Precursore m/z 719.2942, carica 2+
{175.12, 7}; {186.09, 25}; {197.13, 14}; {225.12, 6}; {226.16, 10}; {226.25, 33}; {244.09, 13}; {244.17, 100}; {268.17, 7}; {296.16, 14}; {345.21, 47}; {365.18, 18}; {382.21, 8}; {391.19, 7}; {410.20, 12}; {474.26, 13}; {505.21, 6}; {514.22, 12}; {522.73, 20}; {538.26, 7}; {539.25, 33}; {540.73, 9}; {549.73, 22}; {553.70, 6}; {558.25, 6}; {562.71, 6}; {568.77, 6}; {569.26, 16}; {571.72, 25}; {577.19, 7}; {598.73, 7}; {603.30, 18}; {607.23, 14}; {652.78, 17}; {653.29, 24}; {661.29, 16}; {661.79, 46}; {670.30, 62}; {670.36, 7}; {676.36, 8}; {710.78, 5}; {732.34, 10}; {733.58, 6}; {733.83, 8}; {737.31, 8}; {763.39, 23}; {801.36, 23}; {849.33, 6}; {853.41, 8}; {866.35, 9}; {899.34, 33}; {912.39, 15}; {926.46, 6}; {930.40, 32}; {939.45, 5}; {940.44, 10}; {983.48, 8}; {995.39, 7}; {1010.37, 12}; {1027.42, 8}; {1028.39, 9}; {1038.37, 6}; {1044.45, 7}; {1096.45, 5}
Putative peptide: (pyro)-QLANES(ph)EEETPK
Estimated probability: 99%
Mods: cyclisation to pyroglutamate on the N-terminus and phosphorylation on S6; Monoisotopic mass: 1436.5708 Da; Explained intensity: 55%; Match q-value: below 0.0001; Neutral mass: 1436.574 Da; Order taken from the database: Q1-L2, P11-K12
Peaks accounted for: 244.17 y(2) | 345.21 y(3) | 539.25 b(5) | 899.34 y(7) | 930.40 y(8)-H3PO4 | 186.09 int AN | 571.72 y(9)++ | 801.36 y(7)-H3PO4 | 522.73 y(9)-H3PO4++ | 603.30 y(5) | 607.23 y(10)++ | 197.13 a(2) | 296.16 b(3) | 244.09 int NE | 474.26 y(4) | 410.20 b(4) | 1010.37 y(8)-H2O | 732.34 y(6) | 226.16 y(2)-H2O | 866.35 b(8)-H3PO4 | 382.21 a(4) | 737.31 b(7)-H3PO4 | 1044.45 y(9)-H3PO4 | 598.73 y(10)-NH3++ | 268.17 a(3) | 995.39 b(9)-H3PO4 | 558.25 y(10)-H3PO4++ | 562.71 y(9)-H2O++ | 225.12 b(2) | 1096.45 b(10)-H3PO4 | 710.78 p-NH3++

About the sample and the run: Organism(s): Arabidopsis thaliana. Sample conditions: strain: Col-0; genotype: wild type; material: root; treatment: abscisic acid (ABA); dose: 50 µM; time: 0 min; extract: phosphopeptide enrichment (HAMMOC). The protease used was trypsin. Data were collected with HCD fragmentation on Q Exactive.